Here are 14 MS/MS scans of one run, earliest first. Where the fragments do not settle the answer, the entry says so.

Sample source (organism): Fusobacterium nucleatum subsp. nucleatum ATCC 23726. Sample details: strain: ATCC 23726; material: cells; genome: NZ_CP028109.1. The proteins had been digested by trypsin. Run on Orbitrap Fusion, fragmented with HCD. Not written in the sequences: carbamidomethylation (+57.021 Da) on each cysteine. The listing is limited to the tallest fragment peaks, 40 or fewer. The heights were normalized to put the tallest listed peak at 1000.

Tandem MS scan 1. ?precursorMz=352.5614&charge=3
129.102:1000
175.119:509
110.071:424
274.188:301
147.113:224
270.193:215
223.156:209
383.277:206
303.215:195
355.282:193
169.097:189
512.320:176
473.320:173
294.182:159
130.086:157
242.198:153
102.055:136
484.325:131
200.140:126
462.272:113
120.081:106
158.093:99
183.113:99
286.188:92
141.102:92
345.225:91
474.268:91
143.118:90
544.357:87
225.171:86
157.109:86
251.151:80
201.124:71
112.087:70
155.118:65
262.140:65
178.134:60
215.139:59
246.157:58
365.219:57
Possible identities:
- RIIEAGIKR - 99%
Elemental formula: C46H86N16O12 | Monoisotopic mass: 1054.6611 Da | Explained intensity: 40% | Cleavages seen: 6 of 8 | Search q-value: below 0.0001 | Organism: Fusobacterium nucleatum | Neutral mass: 1054.662 Da
Assigned peaks:
mz,ion
175.119,y1
303.215,y2
473.320,y4
544.357,y5
270.193,b2
383.277,b3
512.320,b4
157.109,y1-H2O
158.093,y1-NH3
286.188,y2-NH3
200.140,y3-NH3++
242.198,a2
355.282,a3
484.325,a4
102.055,Imm-E
112.087,Imm-R-NH3

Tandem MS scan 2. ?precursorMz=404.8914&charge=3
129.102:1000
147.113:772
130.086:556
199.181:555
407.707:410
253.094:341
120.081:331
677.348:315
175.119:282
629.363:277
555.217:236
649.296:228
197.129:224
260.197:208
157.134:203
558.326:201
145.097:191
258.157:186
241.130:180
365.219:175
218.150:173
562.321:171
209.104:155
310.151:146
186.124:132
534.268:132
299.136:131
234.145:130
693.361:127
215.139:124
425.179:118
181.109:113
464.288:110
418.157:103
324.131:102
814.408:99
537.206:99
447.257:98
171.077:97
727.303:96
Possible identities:
- LITAHDSTNIK - 98%
Elemental formula: C52H89N15O18 | Monoisotopic mass: 1211.6510 Da | Explained intensity: 49% | Cleavages seen: 5 of 10 | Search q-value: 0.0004 | Organism: Fusobacterium nucleatum | Neutral mass: 1211.652 Da
Assigned peaks:
mz,ion
147.113,y1
260.197,y2
562.321,y5
677.348,y6
814.408,y7
407.707,y7++
129.102,y1-H2O
130.086,y1-NH3
199.181,a2
310.151,TAH internal
324.131,AHD internal
418.157,DSTN internal
425.179,TAHD internal

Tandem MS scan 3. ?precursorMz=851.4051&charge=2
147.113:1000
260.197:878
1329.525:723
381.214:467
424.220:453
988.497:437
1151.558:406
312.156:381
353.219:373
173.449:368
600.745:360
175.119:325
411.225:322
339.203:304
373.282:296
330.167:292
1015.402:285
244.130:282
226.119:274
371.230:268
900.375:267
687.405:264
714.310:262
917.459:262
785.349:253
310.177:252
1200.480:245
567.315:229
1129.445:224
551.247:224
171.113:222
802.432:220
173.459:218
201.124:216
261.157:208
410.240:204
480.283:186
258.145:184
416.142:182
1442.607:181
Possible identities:
- KDGSYYADDNAEILK - 99%
Elemental formula: C74H112N18O28 | Monoisotopic mass: 1700.7893 Da | Explained intensity: 58% | Cleavages seen: 11 of 14 | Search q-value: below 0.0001 | Organism: Fusobacterium nucleatum | Neutral mass: 1700.796 Da
Assigned peaks:
mz,ion
147.113,y1
260.197,y2
373.282,y3
687.405,y6
802.432,y7
917.459,y8
988.497,y9
1151.558,y10
244.130,b2
551.247,b5
714.310,b6
785.349,b7
900.375,b8
1015.402,b9
1129.445,b10
1200.480,b11
600.745,b11++
1329.525,b12
1442.607,b13
226.119,b2-H2O
416.142,ADDN internal

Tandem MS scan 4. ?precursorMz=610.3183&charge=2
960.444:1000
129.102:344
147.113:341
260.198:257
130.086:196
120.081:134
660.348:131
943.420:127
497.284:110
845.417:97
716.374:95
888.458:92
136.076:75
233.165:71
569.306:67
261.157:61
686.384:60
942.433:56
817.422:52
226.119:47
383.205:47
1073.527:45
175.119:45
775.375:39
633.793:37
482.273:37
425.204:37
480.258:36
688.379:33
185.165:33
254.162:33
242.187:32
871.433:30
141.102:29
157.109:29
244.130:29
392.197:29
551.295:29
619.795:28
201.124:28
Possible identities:
- RPEVSFEDIK - 99%
Elemental formula: C54H86N14O18 | Monoisotopic mass: 1218.6245 Da | Explained intensity: 74% | Cleavages seen: 8 of 9 | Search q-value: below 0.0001 | Organism: Fusobacterium nucleatum | Neutral mass: 1218.622 Da
Assigned peaks:
mz,ion
147.113,y1
260.198,y2
254.162,b2
383.205,b3
482.273,b4
569.306,b5
716.374,b6
845.417,b7
960.444,b8
1073.527,b9
129.102,y1-H2O
130.086,y1-NH3
242.187,y2-H2O
551.295,b5-H2O
942.433,b8-H2O
943.420,b8-NH3
688.379,a6
817.422,a7
120.081,Imm-F

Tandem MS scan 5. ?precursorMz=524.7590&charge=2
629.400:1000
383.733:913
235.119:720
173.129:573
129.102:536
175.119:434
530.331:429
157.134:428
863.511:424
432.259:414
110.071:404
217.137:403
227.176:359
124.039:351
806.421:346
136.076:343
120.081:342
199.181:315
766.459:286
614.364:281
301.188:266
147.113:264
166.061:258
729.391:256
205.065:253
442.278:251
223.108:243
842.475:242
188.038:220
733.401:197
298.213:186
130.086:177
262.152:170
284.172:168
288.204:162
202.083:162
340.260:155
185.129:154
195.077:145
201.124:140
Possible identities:
- EM[Oxidation]FDLIHK - 90%
Elemental formula: C47H73N11O14S | Monoisotopic mass: 1047.5059 Da | Explained intensity: 14% | Cleavages seen: 2 of 7 | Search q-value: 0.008 | Organism: Fusobacterium nucleatum | Neutral mass: 1047.503 Da
Assigned peaks:
mz,ion
147.113,y1
284.172,y2
129.102,y1-H2O
130.086,y1-NH3
110.071,Imm-H
120.081,Imm-F

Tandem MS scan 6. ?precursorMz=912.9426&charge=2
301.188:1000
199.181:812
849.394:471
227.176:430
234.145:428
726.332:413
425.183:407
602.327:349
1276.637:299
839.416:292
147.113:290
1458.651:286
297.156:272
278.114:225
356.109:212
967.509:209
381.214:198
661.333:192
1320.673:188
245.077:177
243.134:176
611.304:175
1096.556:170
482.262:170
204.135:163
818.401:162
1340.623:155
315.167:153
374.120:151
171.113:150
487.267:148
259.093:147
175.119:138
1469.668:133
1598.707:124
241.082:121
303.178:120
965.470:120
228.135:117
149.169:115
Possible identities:
- LLEEDEEKIDETFSK - 99%
Elemental formula: C79H125N17O32 | Monoisotopic mass: 1823.8677 Da | Explained intensity: 43% | Cleavages seen: 12 of 14 | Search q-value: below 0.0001 | Organism: Fusobacterium nucleatum | Neutral mass: 1823.871 Da
Assigned peaks:
mz,ion
147.113,y1
234.145,y2
381.214,y3
482.262,y4
611.304,y5
726.332,y6
839.416,y7
967.509,y8
1096.556,y9
1340.623,y11
1469.668,y12
1598.707,y13
227.176,b2
199.181,a2
356.109,EED-H2O internal
374.120,EED internal

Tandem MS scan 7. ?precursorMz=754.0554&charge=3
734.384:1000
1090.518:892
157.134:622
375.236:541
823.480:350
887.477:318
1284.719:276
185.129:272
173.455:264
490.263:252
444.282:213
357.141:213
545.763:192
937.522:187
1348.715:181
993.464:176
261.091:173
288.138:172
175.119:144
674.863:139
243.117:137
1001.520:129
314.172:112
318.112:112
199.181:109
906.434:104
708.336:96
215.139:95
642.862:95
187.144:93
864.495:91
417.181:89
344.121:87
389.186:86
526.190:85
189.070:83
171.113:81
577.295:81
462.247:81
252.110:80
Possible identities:
- AIEANNDLAPLHNPANLM[Oxidation]GIR - 90%
Elemental formula: C96H158N30O31S | Monoisotopic mass: 2259.1430 Da | Explained intensity: 35% | Cleavages seen: 6 of 20 | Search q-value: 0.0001 | Organism: Fusobacterium nucleatum | Neutral mass: 2259.144 Da
Assigned peaks:
mz,ion
175.119,y1
887.477,y8
1001.520,y9
1348.715,y12
674.863,y12++
185.129,b2
314.172,b3
823.480,y8-CH4SO
937.522,y9-CH4SO
1284.719,y12-CH4SO
642.862,y12-CH4SO++
157.134,a2
344.121,NND internal
462.247,PLHN internal

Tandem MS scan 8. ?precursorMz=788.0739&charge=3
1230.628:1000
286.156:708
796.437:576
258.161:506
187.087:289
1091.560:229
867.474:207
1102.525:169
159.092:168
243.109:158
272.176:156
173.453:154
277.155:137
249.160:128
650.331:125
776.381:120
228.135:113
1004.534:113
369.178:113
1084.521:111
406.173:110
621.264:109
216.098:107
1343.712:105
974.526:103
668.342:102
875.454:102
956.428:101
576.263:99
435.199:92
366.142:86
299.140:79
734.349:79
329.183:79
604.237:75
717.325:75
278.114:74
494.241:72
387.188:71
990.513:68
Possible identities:
- VWINTYNQIPEHAPFGGYKK - 90%
Elemental formula: C112H160N28O29 | Monoisotopic mass: 2361.1906 Da | Explained intensity: 60% | Cleavages seen: 6 of 19 | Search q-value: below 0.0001 | Organism: Fusobacterium nucleatum | Neutral mass: 2361.200 Da
Assigned peaks:
mz,ion
796.437,y7
867.474,y8
1004.534,y9
1230.628,y11
1343.712,y12
286.156,b2
258.161,a2
216.098,NT internal
228.135,IN internal
243.109,NQ internal
278.114,YN internal
329.183,INT internal
406.173,YNQ internal
435.199,PEHA internal
650.331,PFGGYK internal
159.092,Imm-W

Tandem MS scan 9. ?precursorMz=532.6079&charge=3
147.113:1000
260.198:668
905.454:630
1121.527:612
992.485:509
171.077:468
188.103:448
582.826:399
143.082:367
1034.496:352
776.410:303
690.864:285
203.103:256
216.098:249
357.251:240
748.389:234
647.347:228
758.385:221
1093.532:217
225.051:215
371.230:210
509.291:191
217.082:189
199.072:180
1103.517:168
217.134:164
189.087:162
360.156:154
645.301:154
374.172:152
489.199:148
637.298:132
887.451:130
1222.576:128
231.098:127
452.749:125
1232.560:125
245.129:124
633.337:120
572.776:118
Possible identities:
- NTSEFIRPFDEIK - 99%
Elemental formula: C72H110N18O23 | Monoisotopic mass: 1594.7991 Da | Explained intensity: 52% | Cleavages seen: 8 of 12 | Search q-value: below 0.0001 | Organism: Fusobacterium nucleatum | Neutral mass: 1594.802 Da
Assigned peaks:
mz,ion
147.113,y1
260.198,y2
748.389,y6
452.749,y7++
509.291,y8++
582.826,y9++
647.347,y10++
690.864,y11++
216.098,b2
371.230,y3-H2O
199.072,b2-NH3
188.103,a2
171.077,TS-H2O internal
189.087,TS internal
217.082,SE internal
217.134,PF-CO internal
245.129,PF internal
360.156,PFD internal
489.199,PFDE internal

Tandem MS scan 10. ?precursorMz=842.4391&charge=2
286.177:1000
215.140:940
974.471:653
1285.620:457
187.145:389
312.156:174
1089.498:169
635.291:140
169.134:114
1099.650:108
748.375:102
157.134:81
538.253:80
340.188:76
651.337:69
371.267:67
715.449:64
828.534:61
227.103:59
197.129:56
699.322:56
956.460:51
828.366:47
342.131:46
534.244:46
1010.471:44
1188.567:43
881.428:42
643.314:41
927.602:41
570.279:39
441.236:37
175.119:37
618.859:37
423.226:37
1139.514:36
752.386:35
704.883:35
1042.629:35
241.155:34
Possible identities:
- TLAIPVDPELTEEEK - 99%
Elemental formula: C74H122N16O28 | Monoisotopic mass: 1682.8614 Da | Explained intensity: 83% | Cleavages seen: 9 of 14 | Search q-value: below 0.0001 | Organism: Fusobacterium nucleatum | Neutral mass: 1682.864 Da
Assigned peaks:
mz,ion
534.244,y4
635.291,y5
748.375,y6
974.471,y8
1089.498,y9
1188.567,y10
1285.620,y11
643.314,y11++
215.140,b2
286.177,b3
956.460,y8-H2O
197.129,b2-H2O
187.145,a2
227.103,PE internal
312.156,PVD internal
340.188,PEL internal
342.131,DPE internal
441.236,PELT internal
538.253,PVDPE internal
570.279,PELTE internal
651.337,PVDPEL internal
699.322,PELTEE internal

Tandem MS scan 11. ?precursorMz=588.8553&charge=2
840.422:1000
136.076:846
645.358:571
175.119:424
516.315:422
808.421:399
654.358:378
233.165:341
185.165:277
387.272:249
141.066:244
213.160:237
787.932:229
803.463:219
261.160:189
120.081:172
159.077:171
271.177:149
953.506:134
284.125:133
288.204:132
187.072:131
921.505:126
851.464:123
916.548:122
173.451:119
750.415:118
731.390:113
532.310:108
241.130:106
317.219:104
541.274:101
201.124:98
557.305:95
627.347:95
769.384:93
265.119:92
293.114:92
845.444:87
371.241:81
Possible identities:
- VLLTGATGFLGK - 80%
- LFIGTLGSAGIK - 5%
- another sequence or form - 15%
More than one sequence is compatible with the scan.
Neutral mass: 1175.696 Da
Assigned peaks (first sequence):
mz,ion
317.219,y3
750.415,y8
851.464,y9
213.160,b2
185.165,a2
120.081,Imm-F
Looks chimeric with: ADLTRPADIYEEVIR, 3+, precursor 587.65. Ions: y1 175.119, b2 187.072, y2 288.204, y3 387.272, y4 516.315, b5 557.305, y5 645.358, b6 654.358, y6 808.421, b8 840.422, y7 921.505, b9 953.506

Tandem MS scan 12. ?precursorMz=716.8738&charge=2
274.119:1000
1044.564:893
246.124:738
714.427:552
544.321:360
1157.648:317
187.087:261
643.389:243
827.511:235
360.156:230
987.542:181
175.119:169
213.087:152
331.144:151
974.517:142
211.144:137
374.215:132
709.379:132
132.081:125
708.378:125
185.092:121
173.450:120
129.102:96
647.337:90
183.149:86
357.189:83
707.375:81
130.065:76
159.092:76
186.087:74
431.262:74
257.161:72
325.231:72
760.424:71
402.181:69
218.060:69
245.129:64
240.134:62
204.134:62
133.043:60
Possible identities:
- DPFVDVLSENLGK - 90%
Elemental formula: C64H101N15O22 | Monoisotopic mass: 1431.7246 Da | Explained intensity: 13% | Cleavages seen: 7 of 12 | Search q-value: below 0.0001 | Organism: Fusobacterium nucleatum | Neutral mass: 1431.733 Da
Assigned peaks:
mz,ion
204.134,y2
431.262,y4
647.337,y6
760.424,y7
974.517,y9
213.087,b2
360.156,b3
129.102,y1-H2O
185.092,a2
Looks chimeric with: SWIGCIAVGIAQR, 2+, precursor 715.88. Ions: y1 175.119, b2 274.119, y3 374.215, y5 544.321, y6 643.389, y7 714.427, y8 827.511, y9 987.542, y10 1044.564, y11 1157.648

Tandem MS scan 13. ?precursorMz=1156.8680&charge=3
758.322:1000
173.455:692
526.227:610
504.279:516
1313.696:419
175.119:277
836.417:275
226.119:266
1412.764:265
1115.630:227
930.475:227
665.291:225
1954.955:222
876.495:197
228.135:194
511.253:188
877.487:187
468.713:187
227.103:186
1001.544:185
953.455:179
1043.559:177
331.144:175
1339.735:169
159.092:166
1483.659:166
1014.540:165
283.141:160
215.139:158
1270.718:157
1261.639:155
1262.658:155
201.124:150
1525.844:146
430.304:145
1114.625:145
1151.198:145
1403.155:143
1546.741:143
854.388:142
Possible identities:
- YRTEDRDDTFTDWYTIENSINTLDSLER - 90%
Elemental formula: C149H222N40O56 | Monoisotopic mass: 3467.5753 Da | Explained intensity: 34% | Cleavages seen: 7 of 27 | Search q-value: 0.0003 | Organism: Fusobacterium nucleatum | Neutral mass: 3467.582 Da
Assigned peaks:
mz,ion
175.119,y1
504.279,y4
1261.639,y11
665.291,b5
468.713,b7++
526.227,b8++
758.322,b12++
1151.198,precursor-NH3+++
159.092,Imm-W

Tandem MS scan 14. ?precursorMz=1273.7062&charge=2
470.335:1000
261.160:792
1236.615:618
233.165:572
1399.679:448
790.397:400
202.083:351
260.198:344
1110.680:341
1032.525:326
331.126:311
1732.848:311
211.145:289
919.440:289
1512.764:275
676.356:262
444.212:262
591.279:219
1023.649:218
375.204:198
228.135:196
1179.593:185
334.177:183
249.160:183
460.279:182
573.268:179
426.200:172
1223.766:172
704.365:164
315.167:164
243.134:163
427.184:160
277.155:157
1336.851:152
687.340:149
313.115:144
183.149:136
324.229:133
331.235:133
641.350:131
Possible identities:
- YLSNFDDELLLISPTILEPIIK - 90%
Elemental formula: C120H192N24O36 | Monoisotopic mass: 2545.3931 Da | Explained intensity: 26% | Cleavages seen: 7 of 21 | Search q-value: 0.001 | Organism: Fusobacterium nucleatum | Neutral mass: 2545.398 Da
Assigned peaks:
mz,ion
260.198,y2
470.335,y4
1023.649,y9
1110.680,y10
1223.766,y11
1336.851,y12
277.155,b2
249.160,a2
315.167,LSN internal
324.229,PII internal